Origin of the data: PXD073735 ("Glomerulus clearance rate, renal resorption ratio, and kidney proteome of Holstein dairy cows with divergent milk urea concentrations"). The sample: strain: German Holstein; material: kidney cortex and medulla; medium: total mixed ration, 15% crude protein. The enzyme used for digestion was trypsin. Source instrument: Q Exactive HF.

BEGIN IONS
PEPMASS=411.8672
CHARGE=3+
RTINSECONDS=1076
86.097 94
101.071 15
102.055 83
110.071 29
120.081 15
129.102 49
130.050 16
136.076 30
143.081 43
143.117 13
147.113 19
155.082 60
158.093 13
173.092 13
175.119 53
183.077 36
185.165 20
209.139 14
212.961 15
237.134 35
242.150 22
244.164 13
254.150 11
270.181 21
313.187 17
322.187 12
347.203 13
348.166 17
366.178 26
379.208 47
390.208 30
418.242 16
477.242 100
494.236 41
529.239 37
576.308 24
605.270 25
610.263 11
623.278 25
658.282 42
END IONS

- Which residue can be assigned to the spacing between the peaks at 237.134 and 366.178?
  The residue mass of glutamate (E) is 129.043, which matches the gap of 129.044.

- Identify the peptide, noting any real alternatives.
  HVEYEVSSQR (99%)

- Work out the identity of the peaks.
  101.07,imm(Q)
102.06,imm(E)
110.07,imm(H)
136.08,imm(Y)
158.09,y1-NH3
175.12,y1
209.14,a2
237.13,b2
348.17,b3-H2O
366.18,b3
390.21,y3
477.24,y4
529.24,b4
576.31,y5
658.28,b5

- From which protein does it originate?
  Sorting nexin-8 (SNX8, Q2KHV6), residues 87 to 96.

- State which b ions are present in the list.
  b2, b3, b4 and b5.

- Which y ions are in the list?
  y1, y3, y4 and y5.

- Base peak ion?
  The peak at m/z 477.242 belongs to y4, i.e. the last 4 residues (SSQR), charge 1+.